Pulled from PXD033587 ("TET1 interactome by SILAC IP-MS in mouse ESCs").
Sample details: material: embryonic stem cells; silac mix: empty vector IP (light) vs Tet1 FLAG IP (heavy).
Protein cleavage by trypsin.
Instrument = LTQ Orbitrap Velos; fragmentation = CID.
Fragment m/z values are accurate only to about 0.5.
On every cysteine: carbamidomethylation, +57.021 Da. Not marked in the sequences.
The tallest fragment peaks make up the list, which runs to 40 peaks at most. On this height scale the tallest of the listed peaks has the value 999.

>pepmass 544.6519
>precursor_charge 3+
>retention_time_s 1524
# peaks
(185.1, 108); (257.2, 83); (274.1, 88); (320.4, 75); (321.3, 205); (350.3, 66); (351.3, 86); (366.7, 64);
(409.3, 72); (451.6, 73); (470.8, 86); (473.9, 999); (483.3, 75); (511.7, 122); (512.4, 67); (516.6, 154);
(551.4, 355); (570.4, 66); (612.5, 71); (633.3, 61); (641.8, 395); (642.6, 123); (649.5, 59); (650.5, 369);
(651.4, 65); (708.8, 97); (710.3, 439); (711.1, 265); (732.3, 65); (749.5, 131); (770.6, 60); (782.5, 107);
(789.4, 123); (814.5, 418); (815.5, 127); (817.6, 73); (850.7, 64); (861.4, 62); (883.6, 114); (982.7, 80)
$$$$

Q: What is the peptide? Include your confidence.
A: VLHFDGITVVTEK(+8.01)R(+10.01)
Chance of being right: 99%

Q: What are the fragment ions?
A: y1 = 185.1 | y2 = 321.3 | b3 = 350.3 | y4 = 551.4 | b5 = 612.5 | y11 2+ = 641.8 | y5 = 650.5 | y12 2+ = 710.3 | y6 = 749.5 | b7 = 782.5 | y7 = 850.7 | b8 = 883.6 | b9 = 982.7

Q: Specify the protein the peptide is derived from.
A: Methylcytosine dioxygenase TET1 (Tet1, Q3URK3), residues 1310 to 1323.